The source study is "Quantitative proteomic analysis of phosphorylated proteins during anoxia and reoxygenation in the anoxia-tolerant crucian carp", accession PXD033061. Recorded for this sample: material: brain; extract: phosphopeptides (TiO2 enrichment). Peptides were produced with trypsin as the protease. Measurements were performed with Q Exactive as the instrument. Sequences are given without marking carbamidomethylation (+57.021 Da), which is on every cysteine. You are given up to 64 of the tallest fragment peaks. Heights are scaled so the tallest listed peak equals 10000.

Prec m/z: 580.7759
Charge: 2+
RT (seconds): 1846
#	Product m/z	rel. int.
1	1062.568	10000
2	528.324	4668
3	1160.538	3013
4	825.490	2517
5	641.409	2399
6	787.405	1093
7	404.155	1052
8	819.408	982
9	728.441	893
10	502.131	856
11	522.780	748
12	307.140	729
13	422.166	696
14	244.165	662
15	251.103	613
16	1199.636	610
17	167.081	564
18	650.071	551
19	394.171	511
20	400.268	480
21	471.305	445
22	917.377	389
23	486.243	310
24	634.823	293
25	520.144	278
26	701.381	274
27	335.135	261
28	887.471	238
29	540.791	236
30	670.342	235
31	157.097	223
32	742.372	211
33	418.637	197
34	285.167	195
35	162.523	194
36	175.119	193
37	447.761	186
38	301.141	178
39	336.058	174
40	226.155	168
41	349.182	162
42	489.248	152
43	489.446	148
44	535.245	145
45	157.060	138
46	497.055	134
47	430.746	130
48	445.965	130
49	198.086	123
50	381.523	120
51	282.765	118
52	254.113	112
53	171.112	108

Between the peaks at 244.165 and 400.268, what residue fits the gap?
It works out to 156.103, which fits arginine (R) (residue mass 156.101).

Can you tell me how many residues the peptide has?
11 amino acid residues.

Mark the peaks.
- 244.17: y2 +PK
- 400.27: y3 +R
- 471.31: y4 +A
- 528.32: y5 +G
- 641.41: y6 +L
- 728.44: y7 +S
- 825.49: y8 +P
- 336.06: b3 +(-17.03)-QGS(+79.97)
- 520.14: b5 +PS
- 917.38: b9
- 226.16: y2-H2O
- 447.76: y9-H3PO4^2+
- 335.14: b4-H3PO4
- 422.17: b5-H3PO4
- 502.13: b5-H2O
- 535.25: b6-H3PO4
- 819.41: b9-H3PO4
- 1160.54: p
- 285.17: GAR internal

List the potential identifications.
(-17.03)-QGS(+79.97)PSLGARPK 0.99

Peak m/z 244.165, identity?
Peak m/z 244.165 -> y2: the last 2 residues (PK), charge 1+.

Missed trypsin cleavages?
It has none.

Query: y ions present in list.
y2, y3, y4, y5, y6, y7 and y8.

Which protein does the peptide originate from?
Insulin-like growth factor 2 mRNA-binding protein 3 isoform X1 (igf2bp3, A0A6P6RKC8, Carassius auratus), residues 180 to 190 (shared; other genes: 1).